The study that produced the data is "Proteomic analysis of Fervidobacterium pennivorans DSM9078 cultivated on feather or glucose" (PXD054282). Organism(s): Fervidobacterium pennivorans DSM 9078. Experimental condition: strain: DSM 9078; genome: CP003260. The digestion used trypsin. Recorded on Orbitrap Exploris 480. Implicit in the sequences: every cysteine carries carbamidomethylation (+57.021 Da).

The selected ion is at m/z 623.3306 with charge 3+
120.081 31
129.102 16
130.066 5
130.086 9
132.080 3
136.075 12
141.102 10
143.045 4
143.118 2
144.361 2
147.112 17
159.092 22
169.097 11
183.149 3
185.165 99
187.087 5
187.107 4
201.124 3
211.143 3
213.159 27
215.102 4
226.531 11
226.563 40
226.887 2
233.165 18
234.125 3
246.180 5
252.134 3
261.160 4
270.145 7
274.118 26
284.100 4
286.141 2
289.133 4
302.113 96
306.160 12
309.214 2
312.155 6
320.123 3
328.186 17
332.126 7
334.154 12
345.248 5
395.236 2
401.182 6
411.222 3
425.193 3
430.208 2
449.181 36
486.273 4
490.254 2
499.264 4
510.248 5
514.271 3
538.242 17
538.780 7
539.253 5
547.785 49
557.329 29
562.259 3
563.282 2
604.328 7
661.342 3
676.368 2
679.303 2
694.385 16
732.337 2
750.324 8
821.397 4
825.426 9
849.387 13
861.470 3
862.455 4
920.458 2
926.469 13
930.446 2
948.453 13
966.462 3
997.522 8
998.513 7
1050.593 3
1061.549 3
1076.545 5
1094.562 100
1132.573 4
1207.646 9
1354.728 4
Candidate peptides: {"LVDWFIPATMHPDVVK": "near certain"}
PTMs: none
From protein: ABC-type sugar transport system, periplasmic component (Ferpe_0448, H9UAP5)
Residues: 349-364
Precursor neutral mass: 1866.970 Da
Marked peaks: 120.081 [imm. F], 129.102 [y1-18], 130.086 [y1-17], 141.102 [internal-PA-28], 147.112 [y1], 159.092 [imm. W], 169.097 [internal-PA], 183.149 [internal-IP-28], 185.165 [a2], 187.107 [internal-VD-28], 211.143 [internal-IP], 213.159 [b2], 215.102 [internal-VD], 233.165 [internal-FI-28], 246.180 [y2], 252.134 [internal-PAT-18], 261.160 [internal-FI], 270.145 [internal-PAT], 274.118 [internal-DW-28], 302.113 [internal-DW], 306.160 [internal-WF-28], 312.155 [internal-PDV], 328.186 [b3], 334.154 [internal-WF], 345.248 [y3], 401.182 [internal-VDW], 411.222 [internal-PDVV], 449.181 [internal-DWF], 486.273 [a4], 490.254 [y9-18^2+], 499.264 [y9^2+], 514.271 [b4], 538.242 [internal-PATMH], 538.780 [y10-18^2+], 547.785 [y10^2+], 557.329 [y5], 604.328 [y11^2+], 676.368 [y6-18], 694.385 [y6], 825.426 [y7], 926.469 [y8], 997.522 [y9], 1076.545 [y10-18], 1094.562 [y10], 1207.646 [y11], 1354.728 [y12]